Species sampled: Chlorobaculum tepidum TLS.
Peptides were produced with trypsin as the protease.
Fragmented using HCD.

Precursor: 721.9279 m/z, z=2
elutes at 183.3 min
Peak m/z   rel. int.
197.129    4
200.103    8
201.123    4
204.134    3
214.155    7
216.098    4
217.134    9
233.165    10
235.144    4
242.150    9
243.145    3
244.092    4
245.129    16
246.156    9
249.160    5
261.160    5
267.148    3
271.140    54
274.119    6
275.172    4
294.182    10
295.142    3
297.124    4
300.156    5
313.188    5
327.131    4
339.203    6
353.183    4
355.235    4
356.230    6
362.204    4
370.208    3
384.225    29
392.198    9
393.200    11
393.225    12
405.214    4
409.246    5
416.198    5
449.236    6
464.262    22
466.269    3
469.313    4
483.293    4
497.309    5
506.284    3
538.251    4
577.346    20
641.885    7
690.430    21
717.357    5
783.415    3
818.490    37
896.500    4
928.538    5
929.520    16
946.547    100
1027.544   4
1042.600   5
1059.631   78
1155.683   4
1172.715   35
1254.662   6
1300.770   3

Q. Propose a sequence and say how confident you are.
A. AAQLIQQLLAFAR
Confidence: 99%

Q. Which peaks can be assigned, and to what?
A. int(AQ) 200.103; int(QL-CO) 214.155; int(QL) 242.150; a3 243.145; y2 246.156; b3 271.140; int(AQL) 313.188; int(QLI) 355.235; a4 356.230; int(IQQ) 370.208; b4 384.225; y3 393.225; y4 464.262; a5 469.313; int(QLIQ) 483.293; b5 497.309; y5 577.346; y6 690.430; y7 818.490; y8-NH3 929.520; y8 946.547; y9-NH3 1042.600; y9 1059.631; y10-NH3 1155.683; y10 1172.715; y11 1300.770

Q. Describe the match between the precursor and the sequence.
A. Taking 721.9275 as the calculated m/z, the error equals +0.5 ppm.